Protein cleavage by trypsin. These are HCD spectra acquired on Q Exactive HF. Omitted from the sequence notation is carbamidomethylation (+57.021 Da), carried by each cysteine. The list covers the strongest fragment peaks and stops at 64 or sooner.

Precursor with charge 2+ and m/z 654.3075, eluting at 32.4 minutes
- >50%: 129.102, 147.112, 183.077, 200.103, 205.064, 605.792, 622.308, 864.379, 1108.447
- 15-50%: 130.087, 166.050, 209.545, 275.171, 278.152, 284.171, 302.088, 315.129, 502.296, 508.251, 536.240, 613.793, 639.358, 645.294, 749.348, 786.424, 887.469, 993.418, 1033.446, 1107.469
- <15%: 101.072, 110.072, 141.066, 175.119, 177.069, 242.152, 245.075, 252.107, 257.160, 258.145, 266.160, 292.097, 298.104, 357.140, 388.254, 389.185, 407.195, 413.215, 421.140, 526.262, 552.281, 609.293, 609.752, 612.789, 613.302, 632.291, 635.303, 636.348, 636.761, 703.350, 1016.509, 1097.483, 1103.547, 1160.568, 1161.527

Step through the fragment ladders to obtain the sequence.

The 2+ precursor at m/z 654.3075 corresponds to a neutral mass of 1306.600 Da.

Start at 19.018 (water plus a proton) and follow the y series from the C-terminus:
y1 147.112: +128.094 = K
y2 275.171: +128.059 = Q
y3 388.254: +113.083 = L/I
y4 502.296: +114.042 = N
y5 639.358: +137.062 = H
y6 786.424: +147.066 = F
y7 887.469: +101.045 = T
y8 1016.509: +129.040 = E
y9 1103.547: +87.038 = S
y10 1160.568: +57.021 = G
Going from the last y ion to the whole peptide (MH+): 147.04 = M(+15.99)

b-ion series, N-terminus onward, starting at 1.007 (a proton):
b2 205.064: +204.057 = a gap that fits G + M(+15.99) (order open)
b3 292.097: +87.033 = S
b4 421.140: +129.043 = E
b? 1033.446: +612.306 = an unassigned stretch
Going from the last b ion to the whole peptide (MH+ minus water): 256.15 = a gap that fits K + Q (order open)

Matched peptide: M(ox)GSETFHNLQK. Calculated mass: 1306.598 Da. The ladders do not distinguish L from I.

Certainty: 0.99
Marked peaks: Imm-Q at 101.07 | Imm-H at 110.07 | y1-H2O at 129.10 | y1-NH3 at 130.09 | b2-CH4SO at 141.07 | y1 at 147.11 | a2 at 177.07 | b2 at 205.06 | y2-H2O at 257.16 | y2-NH3 at 258.15 | y2 at 275.17 | b3 at 292.10 | b4-CH4SO at 357.14 | y3 at 388.25 | b4 at 421.14 | y4 at 502.30 | y9++ at 552.28 | p-CH4SO++ at 622.31 | y5 at 639.36 | p-H2O++ at 645.29 | y6 at 786.42 | y7 at 887.47 | y8 at 1016.51 | b9 at 1033.45 | y9 at 1103.55 | y10 at 1160.57
Likely co-fragmented peptide: AQDENNVEEMK, 2+, precursor 653.78. Ions: b2 at 200.10 | y2 at 278.15 | b3 at 315.13 | y3 at 407.20 | y4 at 536.24 | y5 at 635.30 | y6 at 749.35